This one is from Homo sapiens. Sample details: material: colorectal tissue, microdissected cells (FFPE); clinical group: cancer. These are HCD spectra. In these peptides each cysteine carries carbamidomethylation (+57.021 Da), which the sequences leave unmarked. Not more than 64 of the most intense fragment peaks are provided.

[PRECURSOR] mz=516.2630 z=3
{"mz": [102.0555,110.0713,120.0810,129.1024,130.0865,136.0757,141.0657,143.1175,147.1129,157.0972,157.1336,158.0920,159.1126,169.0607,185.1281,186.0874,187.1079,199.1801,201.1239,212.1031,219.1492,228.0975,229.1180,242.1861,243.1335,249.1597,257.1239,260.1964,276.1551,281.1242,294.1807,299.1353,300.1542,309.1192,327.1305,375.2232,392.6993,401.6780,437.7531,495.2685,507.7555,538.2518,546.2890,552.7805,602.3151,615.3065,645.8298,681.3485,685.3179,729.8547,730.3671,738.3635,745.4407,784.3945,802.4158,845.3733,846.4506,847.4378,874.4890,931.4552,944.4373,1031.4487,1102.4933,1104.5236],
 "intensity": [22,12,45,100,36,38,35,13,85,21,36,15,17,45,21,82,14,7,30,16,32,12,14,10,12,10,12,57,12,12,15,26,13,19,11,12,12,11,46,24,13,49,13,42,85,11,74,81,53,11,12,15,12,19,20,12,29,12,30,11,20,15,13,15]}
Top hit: ANASVDDSRLEELK (99%)
PTMs: none; Calculated mass: 1545.7635 Da; Mass error: +2.4 ppm; Bond coverage: 9 of 13
What each peak is: 129.1024 (y1-H2O); 147.1129 (y1); 602.3151 (y10 2+); 186.0874 (b2); 681.3485 (y12 2+); 645.8298 (y11 2+); 260.1964 (y2); 437.7531 (y7 2+); 169.0607 (b2-NH3); 552.7805 (y9 2+); 130.0865 (y1-NH3); 495.2685 (y8 2+); 102.0555 (imm E); 159.1126 (internal SV-CO); 738.3635 (y13 2+); 158.0920 (a2); 187.1079 (internal SV); 257.1239 (b3); 243.1335 (internal LE); 327.1305 (b4-NH3); 729.8547 (y13-NH3 2+); 242.1861 (y2-H2O)